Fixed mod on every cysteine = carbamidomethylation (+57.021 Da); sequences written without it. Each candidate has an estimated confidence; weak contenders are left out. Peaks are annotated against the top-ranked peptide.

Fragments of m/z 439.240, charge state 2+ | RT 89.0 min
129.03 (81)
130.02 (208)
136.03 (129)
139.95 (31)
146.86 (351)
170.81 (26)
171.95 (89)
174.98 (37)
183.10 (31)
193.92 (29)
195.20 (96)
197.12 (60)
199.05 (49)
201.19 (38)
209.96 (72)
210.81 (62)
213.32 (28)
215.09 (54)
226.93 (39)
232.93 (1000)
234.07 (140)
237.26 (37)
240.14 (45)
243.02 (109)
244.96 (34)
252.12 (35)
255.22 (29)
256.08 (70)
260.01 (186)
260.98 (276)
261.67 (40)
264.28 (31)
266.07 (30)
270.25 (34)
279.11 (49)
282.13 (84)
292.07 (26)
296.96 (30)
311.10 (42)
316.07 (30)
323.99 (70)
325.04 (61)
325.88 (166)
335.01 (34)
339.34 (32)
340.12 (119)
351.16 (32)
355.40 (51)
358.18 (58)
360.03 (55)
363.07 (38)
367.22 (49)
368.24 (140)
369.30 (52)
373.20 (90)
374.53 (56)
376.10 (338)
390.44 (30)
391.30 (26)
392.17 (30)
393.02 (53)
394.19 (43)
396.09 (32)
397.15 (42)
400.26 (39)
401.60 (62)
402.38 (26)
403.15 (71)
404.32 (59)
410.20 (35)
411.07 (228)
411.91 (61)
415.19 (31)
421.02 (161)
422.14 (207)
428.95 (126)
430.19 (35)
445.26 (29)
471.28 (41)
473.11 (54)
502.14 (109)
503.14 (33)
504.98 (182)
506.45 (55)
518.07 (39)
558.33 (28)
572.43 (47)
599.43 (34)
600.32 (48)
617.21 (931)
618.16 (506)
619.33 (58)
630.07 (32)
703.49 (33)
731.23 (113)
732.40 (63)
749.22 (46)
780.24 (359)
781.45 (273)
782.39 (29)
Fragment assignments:
146.86	y1
260.01	y2
373.20	y3
502.14	y4
617.21	y5
780.24	y6
260.98	b2
376.10	b3
504.98	b4
731.23	b6
129.03	y1-18
130.02	y1-17
232.93	a2
243.02	b2-18 or y2-17
136.03	imm(Y)
503.14	y4+i
732.40	b6+i
Plausible peptides:
- PYDEIIK: 99%
PTMs: none
Elemental formula: C41H64N8O13
Calculated monoisotopic mass: 876.4593 Da
Share of listed intensity explained: 46%
Protein match: Tol-Pal system protein TolR (tolR, P0ABV8)
Location: 116-122
Species: Escherichia coli
Residues the ladder does not order: none

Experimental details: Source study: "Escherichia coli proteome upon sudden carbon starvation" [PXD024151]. Sample organism: Escherichia coli. Experimental condition: material: cells. Digestion was done with trypsin. Measured on LTQ Orbitrap Elite (CID). Expect fragment mass errors of up to 0.5 m/z.